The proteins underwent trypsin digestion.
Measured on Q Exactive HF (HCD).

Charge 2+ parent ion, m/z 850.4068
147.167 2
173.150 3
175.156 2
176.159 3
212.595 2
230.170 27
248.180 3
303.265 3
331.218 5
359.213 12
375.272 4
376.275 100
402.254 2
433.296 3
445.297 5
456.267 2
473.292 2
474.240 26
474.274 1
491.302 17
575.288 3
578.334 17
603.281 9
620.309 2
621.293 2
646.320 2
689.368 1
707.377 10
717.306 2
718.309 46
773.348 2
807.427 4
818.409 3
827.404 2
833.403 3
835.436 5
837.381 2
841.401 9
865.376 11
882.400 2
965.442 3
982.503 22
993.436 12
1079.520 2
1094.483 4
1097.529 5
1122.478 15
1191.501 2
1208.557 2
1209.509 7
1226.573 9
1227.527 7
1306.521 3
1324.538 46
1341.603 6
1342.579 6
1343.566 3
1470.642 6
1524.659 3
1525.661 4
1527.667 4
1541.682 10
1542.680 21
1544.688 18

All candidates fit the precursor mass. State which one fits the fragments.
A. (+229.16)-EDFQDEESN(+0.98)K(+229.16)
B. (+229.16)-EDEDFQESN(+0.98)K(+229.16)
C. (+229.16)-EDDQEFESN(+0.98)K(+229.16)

B, that is, (+229.16)-EDEDFQESN(+0.98)K(+229.16). Compare the matched b and y ions: 13 for A, 18 for B and 12 for C.

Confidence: firm, 99%
Assigned peaks: tag ion at 230.170; a1 at 331.218; b1 at 359.213; y1 at 376.275; y2-H2O at 473.292; b2 at 474.240; y2-NH3 at 474.274; y2 at 491.302; a3 at 575.288; y3 at 578.334; b3 at 603.281; y4-H2O at 689.368; y4 at 707.377; b4 at 718.309; y5-NH3 at 818.409; y5 at 835.436; a5 at 837.381; precursor-H2O++ at 841.401; b5 at 865.376; a6 at 965.442; y6 at 982.503; b6 at 993.436; y7-H2O at 1079.520; a7 at 1094.483; y7 at 1097.529; b7 at 1122.478; b8-H2O at 1191.501; y8-H2O at 1208.557; b8 at 1209.509; y8 at 1226.573; b9-H2O at 1306.521; b9 at 1324.538; y9 at 1341.603